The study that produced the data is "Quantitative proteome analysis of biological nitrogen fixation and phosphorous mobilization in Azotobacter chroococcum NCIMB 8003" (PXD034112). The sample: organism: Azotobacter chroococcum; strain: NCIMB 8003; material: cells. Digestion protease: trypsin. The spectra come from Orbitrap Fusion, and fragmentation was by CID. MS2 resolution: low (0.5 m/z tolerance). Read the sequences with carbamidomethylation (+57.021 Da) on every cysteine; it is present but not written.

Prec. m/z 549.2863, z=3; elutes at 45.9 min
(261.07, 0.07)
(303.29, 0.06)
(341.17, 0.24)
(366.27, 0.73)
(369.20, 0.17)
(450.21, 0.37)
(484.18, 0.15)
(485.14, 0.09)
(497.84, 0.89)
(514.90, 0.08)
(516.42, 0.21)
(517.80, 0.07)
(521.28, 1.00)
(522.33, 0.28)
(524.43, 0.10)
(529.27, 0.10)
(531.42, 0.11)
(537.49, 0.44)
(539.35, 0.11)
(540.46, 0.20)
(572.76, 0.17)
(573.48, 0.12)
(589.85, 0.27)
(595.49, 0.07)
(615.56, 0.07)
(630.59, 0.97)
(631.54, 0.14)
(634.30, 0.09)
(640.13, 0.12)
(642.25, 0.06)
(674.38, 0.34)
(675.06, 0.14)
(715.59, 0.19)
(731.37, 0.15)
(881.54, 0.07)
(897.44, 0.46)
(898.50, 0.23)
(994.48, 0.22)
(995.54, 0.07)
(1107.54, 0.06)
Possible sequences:
#1 ESGIDLKGDPLAM[+15.9949]QR: very high
Precursor mass error: +13.9 ppm | Backbone bonds with an ion: 9 of 14 | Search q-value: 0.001 | Residues whose order the peaks leave open: E1-S2, G3-I4, K7-D9, Q14-R15
Peak labels:
- y2, 303.29
- y3, 450.21
- y4, 521.28
- y4^2, 261.07
- y5, 634.30
- y6, 731.37
- y6^2, 366.27
- y9^2, 516.42
- y10^2, 572.76
- y11^2, 630.59
- y13^2, 715.59
- b4-H2O, 369.20
- b5-H2O, 484.18
- b9-H2O, 897.44
- b10-H2O, 994.48
- b10-H2O^2, 497.84
- b11-H2O, 1107.54
- b12-H2O^2, 589.85
- y4+i, 522.33
- b9-H2O+i, 898.50
- b10-H2O+i, 995.54